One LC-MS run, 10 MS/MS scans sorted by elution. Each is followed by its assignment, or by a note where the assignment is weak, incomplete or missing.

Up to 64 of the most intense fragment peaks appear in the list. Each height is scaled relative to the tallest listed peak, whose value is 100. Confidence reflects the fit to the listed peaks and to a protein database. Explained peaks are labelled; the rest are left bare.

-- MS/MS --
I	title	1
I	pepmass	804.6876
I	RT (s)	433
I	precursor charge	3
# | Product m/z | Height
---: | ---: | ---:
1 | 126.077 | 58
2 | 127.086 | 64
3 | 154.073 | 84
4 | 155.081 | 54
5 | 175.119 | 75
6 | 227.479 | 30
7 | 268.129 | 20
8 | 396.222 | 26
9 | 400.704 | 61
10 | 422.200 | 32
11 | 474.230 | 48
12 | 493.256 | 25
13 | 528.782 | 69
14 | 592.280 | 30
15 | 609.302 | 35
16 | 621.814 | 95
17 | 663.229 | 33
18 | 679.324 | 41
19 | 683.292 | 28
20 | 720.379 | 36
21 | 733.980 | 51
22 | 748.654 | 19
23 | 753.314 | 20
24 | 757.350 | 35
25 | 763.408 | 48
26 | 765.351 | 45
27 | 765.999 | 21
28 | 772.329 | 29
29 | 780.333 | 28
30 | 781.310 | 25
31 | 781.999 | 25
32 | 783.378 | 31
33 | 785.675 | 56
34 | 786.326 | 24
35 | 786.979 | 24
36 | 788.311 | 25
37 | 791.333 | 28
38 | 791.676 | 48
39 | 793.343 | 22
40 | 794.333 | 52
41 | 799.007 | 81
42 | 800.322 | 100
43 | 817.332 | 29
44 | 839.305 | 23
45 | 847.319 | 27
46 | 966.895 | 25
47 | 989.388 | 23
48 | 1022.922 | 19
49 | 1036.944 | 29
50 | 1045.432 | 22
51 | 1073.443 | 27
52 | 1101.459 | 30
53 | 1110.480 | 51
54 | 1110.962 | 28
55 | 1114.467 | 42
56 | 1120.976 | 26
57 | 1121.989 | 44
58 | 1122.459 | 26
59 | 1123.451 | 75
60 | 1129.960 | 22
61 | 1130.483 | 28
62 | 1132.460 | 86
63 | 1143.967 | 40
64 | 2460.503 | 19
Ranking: unknown
Precursor neutral mass: 2411.041 Da

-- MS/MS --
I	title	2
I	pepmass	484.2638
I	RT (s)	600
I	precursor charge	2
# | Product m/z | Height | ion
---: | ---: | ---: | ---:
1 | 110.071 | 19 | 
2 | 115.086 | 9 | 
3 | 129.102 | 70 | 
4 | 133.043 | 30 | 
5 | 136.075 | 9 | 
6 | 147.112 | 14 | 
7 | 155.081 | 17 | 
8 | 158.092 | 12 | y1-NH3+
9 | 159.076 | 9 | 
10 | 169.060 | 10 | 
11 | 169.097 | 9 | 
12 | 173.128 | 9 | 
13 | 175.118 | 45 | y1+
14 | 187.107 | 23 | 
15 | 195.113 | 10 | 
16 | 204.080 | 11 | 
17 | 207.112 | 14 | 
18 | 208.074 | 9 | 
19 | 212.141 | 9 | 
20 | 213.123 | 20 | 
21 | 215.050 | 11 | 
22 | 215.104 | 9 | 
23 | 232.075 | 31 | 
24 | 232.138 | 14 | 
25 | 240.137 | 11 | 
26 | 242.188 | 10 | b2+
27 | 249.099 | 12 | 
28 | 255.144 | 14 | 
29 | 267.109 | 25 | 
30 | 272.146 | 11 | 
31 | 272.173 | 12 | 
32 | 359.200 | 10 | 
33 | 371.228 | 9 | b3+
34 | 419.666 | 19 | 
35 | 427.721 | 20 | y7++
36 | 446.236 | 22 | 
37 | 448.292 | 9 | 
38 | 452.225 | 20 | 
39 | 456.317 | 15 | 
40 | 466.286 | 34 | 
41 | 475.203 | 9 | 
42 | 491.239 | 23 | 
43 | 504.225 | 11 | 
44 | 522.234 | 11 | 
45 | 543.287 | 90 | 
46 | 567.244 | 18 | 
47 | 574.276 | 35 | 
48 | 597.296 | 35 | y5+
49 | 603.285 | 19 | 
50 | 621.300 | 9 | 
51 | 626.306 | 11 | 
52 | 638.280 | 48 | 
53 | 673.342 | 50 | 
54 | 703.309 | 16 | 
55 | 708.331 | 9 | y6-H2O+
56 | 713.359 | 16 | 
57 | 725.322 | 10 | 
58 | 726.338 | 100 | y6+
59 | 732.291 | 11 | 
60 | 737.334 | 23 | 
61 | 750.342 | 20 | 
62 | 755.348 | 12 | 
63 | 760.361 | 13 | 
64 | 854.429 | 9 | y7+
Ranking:
* LKETSSFR | 55%
* something else | 45%
Precursor neutral mass: 966.513 Da
Likely co-fragmented peptide: EHPASVEC(cam)PSSPR, 3+, precursor 484.89. Ions: 267.109 = b2+; 272.173 = y2+; 359.200 = y3+; 446.236 = y4+; 543.287 = y5+; 621.300 = b6+; 750.342 = b7+

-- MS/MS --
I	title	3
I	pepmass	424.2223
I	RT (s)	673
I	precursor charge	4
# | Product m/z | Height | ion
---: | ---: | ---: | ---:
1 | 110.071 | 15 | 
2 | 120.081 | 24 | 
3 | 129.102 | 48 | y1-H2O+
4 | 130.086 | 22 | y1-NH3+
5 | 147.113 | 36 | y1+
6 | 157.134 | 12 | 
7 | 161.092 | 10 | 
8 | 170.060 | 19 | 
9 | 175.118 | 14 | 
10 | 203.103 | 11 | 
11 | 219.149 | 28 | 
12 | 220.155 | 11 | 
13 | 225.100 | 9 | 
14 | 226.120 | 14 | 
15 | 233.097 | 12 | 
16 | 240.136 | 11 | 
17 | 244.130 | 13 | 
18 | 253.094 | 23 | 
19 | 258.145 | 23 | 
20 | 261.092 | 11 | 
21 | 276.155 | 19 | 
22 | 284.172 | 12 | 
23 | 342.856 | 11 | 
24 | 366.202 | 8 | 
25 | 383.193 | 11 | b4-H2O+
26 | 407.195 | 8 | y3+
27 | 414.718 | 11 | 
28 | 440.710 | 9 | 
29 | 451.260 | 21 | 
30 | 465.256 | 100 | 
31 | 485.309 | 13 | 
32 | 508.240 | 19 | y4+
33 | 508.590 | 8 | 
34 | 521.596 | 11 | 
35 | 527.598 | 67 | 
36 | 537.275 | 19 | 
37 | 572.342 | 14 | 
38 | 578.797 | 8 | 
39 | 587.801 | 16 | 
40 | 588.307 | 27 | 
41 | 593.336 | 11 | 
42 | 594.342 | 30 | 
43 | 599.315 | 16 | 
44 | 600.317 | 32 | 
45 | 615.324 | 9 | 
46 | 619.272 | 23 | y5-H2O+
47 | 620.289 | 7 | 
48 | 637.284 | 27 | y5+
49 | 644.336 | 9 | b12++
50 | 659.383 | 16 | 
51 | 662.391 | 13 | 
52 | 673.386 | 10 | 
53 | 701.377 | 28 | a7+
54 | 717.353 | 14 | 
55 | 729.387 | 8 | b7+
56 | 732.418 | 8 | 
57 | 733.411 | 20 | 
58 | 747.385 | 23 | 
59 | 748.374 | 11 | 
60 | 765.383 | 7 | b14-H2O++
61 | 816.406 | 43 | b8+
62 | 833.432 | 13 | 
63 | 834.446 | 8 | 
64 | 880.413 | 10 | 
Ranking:
* DALTAEKSKIETEMK | 85%
* something else | 15%
Share of listed intensity explained: 25%; Precursor neutral mass: 1692.860 Da

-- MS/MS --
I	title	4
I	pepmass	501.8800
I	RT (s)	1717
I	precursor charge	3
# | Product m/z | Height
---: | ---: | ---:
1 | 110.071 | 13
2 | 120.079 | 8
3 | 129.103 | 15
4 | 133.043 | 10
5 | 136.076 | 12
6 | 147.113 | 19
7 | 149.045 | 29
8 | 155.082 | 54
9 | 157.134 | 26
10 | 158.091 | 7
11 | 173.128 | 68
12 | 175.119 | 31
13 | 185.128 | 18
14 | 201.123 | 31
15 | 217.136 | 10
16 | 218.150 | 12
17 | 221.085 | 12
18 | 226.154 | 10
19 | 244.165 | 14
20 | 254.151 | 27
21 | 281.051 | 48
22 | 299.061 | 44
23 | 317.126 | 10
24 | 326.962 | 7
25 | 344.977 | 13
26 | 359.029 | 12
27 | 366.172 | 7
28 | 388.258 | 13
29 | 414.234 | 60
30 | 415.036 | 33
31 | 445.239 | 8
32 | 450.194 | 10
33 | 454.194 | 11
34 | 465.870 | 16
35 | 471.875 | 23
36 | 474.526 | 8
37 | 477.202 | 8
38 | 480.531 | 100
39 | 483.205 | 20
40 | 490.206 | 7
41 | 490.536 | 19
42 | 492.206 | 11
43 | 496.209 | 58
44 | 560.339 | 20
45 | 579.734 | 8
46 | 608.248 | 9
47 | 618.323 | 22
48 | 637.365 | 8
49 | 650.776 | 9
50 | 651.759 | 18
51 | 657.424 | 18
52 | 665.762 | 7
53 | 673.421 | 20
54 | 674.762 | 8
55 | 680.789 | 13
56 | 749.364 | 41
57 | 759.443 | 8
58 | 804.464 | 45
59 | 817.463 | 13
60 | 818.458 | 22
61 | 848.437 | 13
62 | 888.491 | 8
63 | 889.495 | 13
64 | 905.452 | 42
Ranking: no reliable match
Precursor neutral mass: 1502.618 Da

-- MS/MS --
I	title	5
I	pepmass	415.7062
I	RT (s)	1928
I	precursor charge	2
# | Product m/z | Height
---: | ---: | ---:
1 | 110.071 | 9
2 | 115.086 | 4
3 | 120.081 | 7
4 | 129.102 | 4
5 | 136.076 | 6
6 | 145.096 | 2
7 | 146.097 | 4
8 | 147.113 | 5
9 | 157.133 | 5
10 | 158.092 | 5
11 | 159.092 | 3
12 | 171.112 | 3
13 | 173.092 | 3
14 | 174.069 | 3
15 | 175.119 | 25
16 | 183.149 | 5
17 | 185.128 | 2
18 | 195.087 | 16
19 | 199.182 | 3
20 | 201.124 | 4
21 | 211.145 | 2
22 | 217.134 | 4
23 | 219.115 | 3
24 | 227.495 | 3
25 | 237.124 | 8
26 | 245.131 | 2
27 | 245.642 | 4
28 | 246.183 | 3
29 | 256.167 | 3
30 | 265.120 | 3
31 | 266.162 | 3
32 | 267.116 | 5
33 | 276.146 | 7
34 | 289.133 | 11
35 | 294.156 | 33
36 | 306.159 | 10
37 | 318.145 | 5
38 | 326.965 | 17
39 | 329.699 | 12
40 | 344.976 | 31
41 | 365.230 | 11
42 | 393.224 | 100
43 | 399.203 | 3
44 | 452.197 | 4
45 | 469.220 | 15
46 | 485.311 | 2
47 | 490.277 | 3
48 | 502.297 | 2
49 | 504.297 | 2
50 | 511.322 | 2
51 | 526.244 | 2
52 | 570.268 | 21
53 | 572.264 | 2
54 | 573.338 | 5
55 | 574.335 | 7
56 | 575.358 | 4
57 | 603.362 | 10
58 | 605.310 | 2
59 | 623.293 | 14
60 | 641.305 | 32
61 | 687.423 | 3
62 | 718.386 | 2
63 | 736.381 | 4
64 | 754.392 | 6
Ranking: unassigned
Precursor neutral mass: 829.398 Da

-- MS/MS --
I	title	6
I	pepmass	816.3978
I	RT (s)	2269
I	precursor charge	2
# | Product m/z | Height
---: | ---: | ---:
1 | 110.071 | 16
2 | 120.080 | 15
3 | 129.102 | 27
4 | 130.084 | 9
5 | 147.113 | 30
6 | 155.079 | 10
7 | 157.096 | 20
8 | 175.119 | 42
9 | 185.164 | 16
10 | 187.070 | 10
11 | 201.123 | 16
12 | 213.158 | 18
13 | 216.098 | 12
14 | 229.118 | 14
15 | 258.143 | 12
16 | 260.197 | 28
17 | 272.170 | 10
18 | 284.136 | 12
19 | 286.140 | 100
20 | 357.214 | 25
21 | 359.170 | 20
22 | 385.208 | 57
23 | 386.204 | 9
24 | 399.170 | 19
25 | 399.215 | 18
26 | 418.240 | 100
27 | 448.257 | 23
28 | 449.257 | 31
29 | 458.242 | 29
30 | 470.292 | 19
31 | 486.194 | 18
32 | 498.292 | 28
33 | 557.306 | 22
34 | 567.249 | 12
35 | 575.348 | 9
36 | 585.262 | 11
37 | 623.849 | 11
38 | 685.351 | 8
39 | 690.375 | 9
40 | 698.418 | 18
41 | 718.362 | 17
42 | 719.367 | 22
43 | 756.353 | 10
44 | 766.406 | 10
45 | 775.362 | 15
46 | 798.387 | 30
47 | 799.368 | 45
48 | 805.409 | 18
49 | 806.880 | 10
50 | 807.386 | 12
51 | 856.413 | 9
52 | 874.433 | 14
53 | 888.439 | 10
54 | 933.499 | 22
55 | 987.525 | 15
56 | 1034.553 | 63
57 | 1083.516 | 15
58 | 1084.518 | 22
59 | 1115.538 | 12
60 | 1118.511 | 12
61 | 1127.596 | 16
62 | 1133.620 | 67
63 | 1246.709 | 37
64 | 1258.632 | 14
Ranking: unidentified
Precursor neutral mass: 1630.781 Da

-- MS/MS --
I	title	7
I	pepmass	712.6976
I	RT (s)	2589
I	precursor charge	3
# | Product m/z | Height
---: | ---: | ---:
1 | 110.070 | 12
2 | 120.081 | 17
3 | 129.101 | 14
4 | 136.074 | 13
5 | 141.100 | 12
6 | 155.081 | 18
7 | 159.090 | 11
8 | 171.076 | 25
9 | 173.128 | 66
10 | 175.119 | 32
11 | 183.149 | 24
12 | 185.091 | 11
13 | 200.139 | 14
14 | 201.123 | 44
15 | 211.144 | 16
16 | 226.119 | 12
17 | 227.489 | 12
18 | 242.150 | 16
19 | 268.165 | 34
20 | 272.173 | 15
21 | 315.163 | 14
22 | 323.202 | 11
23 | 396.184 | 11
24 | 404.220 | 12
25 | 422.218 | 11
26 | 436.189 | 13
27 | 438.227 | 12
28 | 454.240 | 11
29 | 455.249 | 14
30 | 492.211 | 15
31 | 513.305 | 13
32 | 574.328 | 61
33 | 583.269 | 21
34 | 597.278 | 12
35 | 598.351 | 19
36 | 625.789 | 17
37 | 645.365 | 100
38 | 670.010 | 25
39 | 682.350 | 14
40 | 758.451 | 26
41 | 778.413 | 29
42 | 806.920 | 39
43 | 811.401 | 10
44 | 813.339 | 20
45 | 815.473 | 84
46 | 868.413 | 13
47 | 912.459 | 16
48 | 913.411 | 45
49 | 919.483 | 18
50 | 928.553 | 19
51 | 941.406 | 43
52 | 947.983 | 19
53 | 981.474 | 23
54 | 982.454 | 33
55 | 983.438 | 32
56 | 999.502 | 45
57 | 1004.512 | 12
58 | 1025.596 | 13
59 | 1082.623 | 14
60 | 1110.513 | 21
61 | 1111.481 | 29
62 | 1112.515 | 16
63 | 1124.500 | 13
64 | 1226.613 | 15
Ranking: unknown
Precursor neutral mass: 2135.071 Da

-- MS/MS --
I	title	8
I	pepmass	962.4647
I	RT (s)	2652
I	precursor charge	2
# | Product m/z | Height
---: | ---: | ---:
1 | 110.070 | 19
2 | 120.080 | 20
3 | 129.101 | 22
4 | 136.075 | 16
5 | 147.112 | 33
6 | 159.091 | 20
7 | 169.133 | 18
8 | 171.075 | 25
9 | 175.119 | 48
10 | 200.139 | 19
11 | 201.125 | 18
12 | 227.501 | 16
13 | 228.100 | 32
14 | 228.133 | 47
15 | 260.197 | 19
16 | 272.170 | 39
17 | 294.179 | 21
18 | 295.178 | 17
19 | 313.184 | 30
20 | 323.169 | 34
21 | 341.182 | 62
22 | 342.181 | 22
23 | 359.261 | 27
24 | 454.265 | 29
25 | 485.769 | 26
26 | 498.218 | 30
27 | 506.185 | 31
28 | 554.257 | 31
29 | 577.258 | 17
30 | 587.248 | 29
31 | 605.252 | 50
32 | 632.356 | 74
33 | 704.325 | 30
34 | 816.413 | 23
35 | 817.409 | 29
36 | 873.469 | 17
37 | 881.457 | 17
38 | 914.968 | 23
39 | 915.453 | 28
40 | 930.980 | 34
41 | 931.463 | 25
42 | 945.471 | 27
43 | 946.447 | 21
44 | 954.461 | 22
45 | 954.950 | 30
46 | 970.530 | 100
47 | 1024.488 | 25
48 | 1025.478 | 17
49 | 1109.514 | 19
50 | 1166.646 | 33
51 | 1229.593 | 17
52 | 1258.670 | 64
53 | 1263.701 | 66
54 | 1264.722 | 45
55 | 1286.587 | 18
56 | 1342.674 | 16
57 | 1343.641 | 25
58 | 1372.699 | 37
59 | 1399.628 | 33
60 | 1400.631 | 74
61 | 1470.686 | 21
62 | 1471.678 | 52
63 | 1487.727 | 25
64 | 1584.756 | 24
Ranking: no peptide assigned
Precursor neutral mass: 1922.915 Da

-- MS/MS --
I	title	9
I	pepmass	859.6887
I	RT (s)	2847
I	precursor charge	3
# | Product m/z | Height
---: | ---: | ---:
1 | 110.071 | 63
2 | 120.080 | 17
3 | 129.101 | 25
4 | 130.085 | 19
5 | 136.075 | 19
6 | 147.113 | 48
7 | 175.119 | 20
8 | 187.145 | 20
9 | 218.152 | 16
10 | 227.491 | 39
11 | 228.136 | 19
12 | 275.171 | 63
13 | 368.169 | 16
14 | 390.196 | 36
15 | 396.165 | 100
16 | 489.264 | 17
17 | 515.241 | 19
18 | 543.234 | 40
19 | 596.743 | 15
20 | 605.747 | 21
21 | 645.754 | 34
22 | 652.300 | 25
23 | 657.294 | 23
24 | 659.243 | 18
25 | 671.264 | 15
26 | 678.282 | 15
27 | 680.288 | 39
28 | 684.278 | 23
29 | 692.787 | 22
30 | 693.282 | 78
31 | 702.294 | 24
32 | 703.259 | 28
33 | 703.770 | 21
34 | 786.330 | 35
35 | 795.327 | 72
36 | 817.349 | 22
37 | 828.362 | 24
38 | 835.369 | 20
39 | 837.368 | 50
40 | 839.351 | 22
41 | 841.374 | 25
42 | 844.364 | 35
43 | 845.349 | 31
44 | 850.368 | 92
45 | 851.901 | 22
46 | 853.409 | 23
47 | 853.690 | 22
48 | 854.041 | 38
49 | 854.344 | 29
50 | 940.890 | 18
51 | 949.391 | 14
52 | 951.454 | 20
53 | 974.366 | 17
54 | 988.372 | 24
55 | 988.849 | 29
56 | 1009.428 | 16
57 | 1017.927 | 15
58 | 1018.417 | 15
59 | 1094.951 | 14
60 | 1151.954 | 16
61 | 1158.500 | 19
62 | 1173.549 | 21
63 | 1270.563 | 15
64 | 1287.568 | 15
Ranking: no peptide assigned
Precursor neutral mass: 2576.044 Da

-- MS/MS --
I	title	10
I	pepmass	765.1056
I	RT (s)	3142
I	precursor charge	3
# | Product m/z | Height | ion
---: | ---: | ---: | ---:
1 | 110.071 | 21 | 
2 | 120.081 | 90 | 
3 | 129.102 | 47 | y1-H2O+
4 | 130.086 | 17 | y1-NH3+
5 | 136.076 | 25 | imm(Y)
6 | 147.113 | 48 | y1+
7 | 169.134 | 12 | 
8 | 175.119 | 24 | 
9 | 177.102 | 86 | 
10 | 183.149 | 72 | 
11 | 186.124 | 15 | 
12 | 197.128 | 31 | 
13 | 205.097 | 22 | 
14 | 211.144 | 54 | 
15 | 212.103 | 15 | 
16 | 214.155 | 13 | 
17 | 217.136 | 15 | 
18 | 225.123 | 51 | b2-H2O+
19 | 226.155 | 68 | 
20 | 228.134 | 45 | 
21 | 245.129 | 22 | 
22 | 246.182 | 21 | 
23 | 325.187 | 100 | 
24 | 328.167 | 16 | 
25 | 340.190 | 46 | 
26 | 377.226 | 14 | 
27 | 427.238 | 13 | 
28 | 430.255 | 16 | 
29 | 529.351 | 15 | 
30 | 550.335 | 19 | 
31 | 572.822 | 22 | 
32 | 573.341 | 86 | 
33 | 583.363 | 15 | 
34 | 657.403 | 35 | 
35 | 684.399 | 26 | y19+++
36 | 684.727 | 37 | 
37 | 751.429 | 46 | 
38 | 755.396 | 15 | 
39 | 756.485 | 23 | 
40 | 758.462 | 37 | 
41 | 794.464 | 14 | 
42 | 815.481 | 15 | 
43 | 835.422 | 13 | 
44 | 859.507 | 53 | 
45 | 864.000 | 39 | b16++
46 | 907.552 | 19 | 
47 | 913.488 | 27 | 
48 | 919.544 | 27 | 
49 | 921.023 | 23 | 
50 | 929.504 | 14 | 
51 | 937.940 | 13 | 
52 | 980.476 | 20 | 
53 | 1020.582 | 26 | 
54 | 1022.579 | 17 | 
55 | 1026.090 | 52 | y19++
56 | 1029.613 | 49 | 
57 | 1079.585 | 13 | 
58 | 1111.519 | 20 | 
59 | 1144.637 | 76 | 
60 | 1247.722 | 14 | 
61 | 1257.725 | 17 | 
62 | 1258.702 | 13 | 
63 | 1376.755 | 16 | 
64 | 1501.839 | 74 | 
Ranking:
* LEILDKLLVEIGVGAYGTVYK | 30%
* something else | 70%
Precursor neutral mass: 2292.295 Da

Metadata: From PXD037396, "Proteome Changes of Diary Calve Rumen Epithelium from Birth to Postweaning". The sample derives from Bos taurus. The study follows how the rumen epithelium of dairy calves changes in protein make-up from birth to after weaning. Male Holstein calves were sampled at day 0, 30, 60 and 90 of age, five per age. Their rumen epithelium was profiled by label-free shotgun proteomics. Experimental condition: strain: Holstein; material: rumen epithelium. Peptides were produced with trypsin as the protease. The measurements used Q Exactive HF as the mass spectrometer and HCD for fragmentation.